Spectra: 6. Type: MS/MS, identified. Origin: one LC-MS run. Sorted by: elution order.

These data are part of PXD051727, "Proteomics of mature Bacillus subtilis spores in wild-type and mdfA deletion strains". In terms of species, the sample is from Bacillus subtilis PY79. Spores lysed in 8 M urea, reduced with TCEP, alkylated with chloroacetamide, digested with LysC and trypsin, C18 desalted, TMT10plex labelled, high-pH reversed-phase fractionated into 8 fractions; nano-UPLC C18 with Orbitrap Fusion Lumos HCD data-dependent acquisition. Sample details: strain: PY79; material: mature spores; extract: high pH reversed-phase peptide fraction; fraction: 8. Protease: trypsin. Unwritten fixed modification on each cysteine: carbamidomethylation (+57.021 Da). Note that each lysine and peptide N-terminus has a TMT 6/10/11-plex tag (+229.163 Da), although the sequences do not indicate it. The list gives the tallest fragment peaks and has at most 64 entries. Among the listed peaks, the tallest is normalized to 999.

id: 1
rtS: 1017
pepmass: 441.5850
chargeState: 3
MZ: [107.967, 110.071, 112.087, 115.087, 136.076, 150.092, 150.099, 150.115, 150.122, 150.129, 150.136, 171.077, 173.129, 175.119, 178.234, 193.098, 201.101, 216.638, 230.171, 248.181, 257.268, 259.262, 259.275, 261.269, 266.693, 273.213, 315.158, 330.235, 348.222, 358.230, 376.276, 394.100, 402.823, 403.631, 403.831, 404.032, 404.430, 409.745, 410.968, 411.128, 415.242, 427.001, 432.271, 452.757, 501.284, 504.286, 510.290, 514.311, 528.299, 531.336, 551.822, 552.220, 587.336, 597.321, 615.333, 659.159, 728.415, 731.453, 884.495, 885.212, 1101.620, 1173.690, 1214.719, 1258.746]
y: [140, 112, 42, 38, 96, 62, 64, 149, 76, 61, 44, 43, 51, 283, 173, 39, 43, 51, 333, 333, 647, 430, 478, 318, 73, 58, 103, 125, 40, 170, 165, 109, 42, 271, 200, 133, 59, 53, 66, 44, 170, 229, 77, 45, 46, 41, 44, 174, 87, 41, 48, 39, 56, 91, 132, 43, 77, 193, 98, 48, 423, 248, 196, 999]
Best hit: QM[+15.9949]SSLVTRR
Assignment confidence: fairly confident
Matched intensity: 21%
Bonds covered: 6 of 8
Residues the ladder does not order: S4-L5, T7-R8
Explained peaks: 230.171 -> cleaved tag, 175.119 -> y1, 731.453 -> y6, 514.311 -> y4-NH3, 358.230 -> b1, 415.242 -> y3-NH3, 615.333 -> b4-CH4SO, 330.235 -> a1, 528.299 -> b3-CH4SO, 728.415 -> b5-CH4SO, 432.271 -> y3, 409.745 -> y7++, 216.638 -> y3++, 112.087 -> immonium R-NH3, 531.336 -> y4

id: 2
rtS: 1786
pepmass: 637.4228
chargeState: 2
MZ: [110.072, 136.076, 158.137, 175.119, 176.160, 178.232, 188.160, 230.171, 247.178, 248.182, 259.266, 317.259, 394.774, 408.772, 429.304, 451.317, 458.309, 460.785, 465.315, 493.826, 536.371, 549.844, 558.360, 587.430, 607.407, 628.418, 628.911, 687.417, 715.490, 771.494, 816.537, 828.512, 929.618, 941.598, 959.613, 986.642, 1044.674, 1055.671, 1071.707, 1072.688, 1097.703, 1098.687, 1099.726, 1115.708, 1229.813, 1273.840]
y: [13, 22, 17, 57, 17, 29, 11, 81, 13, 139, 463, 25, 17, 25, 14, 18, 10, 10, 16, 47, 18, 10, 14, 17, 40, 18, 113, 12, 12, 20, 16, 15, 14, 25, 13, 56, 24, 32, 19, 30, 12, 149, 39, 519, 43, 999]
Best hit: KQTLGIR
Assignment confidence: fairly confident
Matched intensity: 45%
Bonds covered: 6 of 6
Residues the ladder does not order: none
Explained peaks: 1273.840 -> precursor, 628.911 -> precursor-NH3++, 230.171 -> cleaved tag, 175.119 -> y1, 986.642 -> b5, 493.826 -> b5++, 1099.726 -> b6, 628.418 -> precursor-H2O++, 587.430 -> b1, 465.315 -> b4++, 816.537 -> b3, 929.618 -> b4, 715.490 -> b2, 687.417 -> y6, 458.309 -> y4

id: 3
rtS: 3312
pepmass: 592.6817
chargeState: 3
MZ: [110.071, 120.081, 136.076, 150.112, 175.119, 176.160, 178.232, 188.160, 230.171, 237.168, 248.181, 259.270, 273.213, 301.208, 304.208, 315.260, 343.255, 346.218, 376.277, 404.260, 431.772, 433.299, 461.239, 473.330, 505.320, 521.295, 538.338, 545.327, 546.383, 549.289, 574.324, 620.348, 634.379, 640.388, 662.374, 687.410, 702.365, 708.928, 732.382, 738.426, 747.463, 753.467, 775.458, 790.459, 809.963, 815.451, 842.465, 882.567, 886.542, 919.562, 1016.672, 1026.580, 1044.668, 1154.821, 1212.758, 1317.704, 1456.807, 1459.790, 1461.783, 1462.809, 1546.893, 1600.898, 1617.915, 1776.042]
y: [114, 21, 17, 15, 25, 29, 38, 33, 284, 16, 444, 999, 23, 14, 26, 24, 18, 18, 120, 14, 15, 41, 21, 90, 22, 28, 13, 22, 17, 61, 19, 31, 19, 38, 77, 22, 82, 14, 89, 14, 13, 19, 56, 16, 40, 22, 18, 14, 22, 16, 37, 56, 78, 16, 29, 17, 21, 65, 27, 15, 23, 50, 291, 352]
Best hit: ACILKPAFGAGGR
Assignment confidence: fairly confident
Matched intensity: 25%
Bonds covered: 8 of 12
Residues the ladder does not order: P6-A7, F8-G9, A10-G12
Explained peaks: 1776.042 -> precursor, 230.171 -> cleaved tag, 732.382 -> y8, 1044.668 -> b5, 1016.672 -> a5, 1212.758 -> b7, 175.119 -> y1, 273.213 -> a1, 545.327 -> y9++, 687.410 -> b4, 461.239 -> b2, 120.081 -> immonium F, 574.324 -> b3, 738.426 -> y12++, 301.208 -> b1, 708.928 -> b9++

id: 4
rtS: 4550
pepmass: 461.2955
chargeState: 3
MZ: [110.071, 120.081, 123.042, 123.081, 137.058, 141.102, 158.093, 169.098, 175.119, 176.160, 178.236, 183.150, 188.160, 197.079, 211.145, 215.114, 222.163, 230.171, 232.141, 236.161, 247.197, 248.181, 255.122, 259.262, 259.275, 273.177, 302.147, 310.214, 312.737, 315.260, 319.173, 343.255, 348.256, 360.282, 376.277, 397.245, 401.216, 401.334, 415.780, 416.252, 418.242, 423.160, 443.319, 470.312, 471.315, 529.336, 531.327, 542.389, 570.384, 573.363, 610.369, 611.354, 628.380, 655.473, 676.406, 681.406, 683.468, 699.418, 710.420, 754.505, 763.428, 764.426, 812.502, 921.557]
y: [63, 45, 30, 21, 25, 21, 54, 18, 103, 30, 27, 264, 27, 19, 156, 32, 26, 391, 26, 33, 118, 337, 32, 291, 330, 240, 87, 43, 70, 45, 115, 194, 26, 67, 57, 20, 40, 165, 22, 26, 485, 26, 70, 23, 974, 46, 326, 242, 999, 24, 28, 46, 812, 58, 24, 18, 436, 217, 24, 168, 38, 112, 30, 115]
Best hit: LQVLAPIVSGR
Assignment confidence: confident
Matched intensity: 72%
Bonds covered: 10 of 10
Residues the ladder does not order: none
Explained peaks: 570.384 -> b3, 471.315 -> b2, 628.380 -> y6, 418.242 -> y4, 683.468 -> b4, 230.171 -> cleaved tag, 531.327 -> y5, 183.150 -> int PI-CO, 542.389 -> a3, 699.418 -> y7, 343.255 -> b1, 754.505 -> b5, 211.145 -> int PI, 319.173 -> y3, 175.119 -> y1, 302.147 -> y3-NH3, 443.319 -> a2, 655.473 -> a4, 158.093 -> y1-NH3, 611.354 -> y6-NH3, 315.260 -> a1, 310.214 -> int PIV, 401.216 -> y4-NH3, 215.114 -> y2-NH3, 812.502 -> y8, 610.369 -> y6-H2O, 232.141 -> y2, 141.102 -> int AP-CO, 397.245 -> int PIVS, 169.098 -> int AP, 681.406 -> y7-H2O

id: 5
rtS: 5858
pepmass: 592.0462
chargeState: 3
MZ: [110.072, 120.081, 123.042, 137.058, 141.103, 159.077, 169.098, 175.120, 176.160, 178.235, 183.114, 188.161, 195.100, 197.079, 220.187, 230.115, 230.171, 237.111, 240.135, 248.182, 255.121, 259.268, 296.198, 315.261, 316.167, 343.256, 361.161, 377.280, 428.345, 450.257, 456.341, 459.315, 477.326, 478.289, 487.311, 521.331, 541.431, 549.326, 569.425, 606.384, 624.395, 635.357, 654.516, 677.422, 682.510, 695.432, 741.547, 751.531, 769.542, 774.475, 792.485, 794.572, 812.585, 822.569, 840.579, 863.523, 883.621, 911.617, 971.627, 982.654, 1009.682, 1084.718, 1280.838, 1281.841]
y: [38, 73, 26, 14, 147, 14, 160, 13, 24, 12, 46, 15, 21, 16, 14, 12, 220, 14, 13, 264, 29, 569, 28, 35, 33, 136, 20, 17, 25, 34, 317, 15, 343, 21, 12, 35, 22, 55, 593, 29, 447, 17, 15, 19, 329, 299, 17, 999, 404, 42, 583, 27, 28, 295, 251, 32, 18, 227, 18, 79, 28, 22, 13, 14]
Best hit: LILLSAAAPAFTK
Assignment confidence: confident
Matched intensity: 81%
Bonds covered: 11 of 12
Residues the ladder does not order: T12-K13
Explained peaks: 751.531 -> b5-H2O, 569.425 -> b3, 792.485 -> y5, 624.395 -> y3, 769.542 -> b5, 477.326 -> y2, 682.510 -> b4, 456.341 -> b2, 695.432 -> y4, 822.569 -> b6-H2O, 840.579 -> b6, 911.617 -> b7, 230.171 -> cleaved tag, 169.098 -> int AP, 141.103 -> int AP-CO, 343.256 -> b1, 982.654 -> b8, 120.081 -> immonium F, 774.475 -> y5-H2O, 315.261 -> a1, 316.167 -> int PAF, 863.523 -> y6, 606.384 -> y3-H2O, 812.585 -> a6, 428.345 -> a2, 541.431 -> a3, 677.422 -> y4-H2O, 883.621 -> a7, 741.547 -> a5, 459.315 -> y2-H2O, 654.516 -> a4, 159.077 -> int SA, 240.135 -> int AAP, 230.115 -> int SAA

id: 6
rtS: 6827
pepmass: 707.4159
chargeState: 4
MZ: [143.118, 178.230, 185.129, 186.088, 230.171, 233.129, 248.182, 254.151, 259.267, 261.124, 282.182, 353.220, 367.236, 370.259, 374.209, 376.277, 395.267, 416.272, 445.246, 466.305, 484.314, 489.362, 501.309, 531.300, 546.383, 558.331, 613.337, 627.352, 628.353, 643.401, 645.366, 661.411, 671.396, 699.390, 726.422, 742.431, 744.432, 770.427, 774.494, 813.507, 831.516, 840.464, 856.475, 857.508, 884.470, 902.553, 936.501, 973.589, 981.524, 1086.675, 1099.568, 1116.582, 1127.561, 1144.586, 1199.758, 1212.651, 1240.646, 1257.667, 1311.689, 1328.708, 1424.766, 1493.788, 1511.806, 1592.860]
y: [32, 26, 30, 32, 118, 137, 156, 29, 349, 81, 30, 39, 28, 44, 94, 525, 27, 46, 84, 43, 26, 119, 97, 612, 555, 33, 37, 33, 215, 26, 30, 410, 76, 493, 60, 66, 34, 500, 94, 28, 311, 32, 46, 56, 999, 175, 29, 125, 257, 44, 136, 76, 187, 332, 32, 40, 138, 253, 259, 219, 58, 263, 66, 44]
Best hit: SVDPAANPYLALSVLLAAGLDGIK
Assignment confidence: confident
Matched intensity: 82%
Bonds covered: 20 of 23
Residues the ladder does not order: S1-V2, L12-V14
Explained peaks: 884.470 -> b7, 531.300 -> b3, 546.383 -> y3, 376.277 -> y1, 770.427 -> b6, 699.390 -> b5, 661.411 -> y4, 1144.586 -> b9, 831.516 -> y6, 1311.689 -> b11-NH3, 981.524 -> b8, 1257.667 -> b10, 1328.708 -> b11, 628.353 -> b4, 1127.561 -> b9-NH3, 902.553 -> y7, 1240.646 -> b10-NH3, 233.129 -> int PY-CO, 973.589 -> y8, 489.362 -> y2, 230.171 -> cleaved tag, 374.209 -> int PYL, 774.494 -> y5, 445.246 -> int PYLA, 261.124 -> int PY, 671.396 -> a5, 742.431 -> a6, 1511.806 -> b13-NH3, 1424.766 -> b12-NH3, 416.272 -> b2, 856.475 -> a7, 1086.675 -> y9, 558.331 -> int PYLAL, 1199.758 -> y10, 186.088 -> int AN, 645.366 -> int PYLALS, 185.129 -> int LA, 813.507 -> y6-H2O, 643.401 -> y4-H2O